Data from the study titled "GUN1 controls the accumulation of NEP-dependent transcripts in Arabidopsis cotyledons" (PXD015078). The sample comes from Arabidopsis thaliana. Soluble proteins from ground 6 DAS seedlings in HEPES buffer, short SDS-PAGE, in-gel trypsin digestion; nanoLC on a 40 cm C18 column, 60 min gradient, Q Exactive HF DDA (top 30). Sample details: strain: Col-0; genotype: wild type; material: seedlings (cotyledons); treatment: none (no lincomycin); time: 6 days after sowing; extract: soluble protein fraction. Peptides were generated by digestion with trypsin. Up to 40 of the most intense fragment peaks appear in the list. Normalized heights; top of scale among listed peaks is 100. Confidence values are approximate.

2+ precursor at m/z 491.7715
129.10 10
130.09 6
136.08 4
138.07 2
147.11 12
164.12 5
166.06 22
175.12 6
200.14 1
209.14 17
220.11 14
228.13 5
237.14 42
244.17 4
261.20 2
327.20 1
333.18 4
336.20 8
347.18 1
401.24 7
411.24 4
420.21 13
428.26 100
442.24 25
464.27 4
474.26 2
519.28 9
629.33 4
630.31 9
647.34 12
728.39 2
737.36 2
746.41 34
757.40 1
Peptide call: VHVQVSGEK
Conf.: confident
Molecular formula: C42H71N13O14 | Explained intensity: 55% | Bond coverage: 7 of 8 | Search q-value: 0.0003
What each peak is:
m/z 129.10: y1-H2O
m/z 130.09: y1-NH3
m/z 147.11: y1
m/z 200.14: int VQ-CO
m/z 209.14: a2
m/z 228.13: int VQ
m/z 237.14: b2
m/z 327.20: int VQV
m/z 333.18: y3
m/z 336.20: b3
m/z 420.21: y4
m/z 442.24: y8 2+
m/z 464.27: b4
m/z 519.28: y5
m/z 629.33: y6-H2O
m/z 630.31: y6-NH3
m/z 647.34: y6
m/z 746.41: y7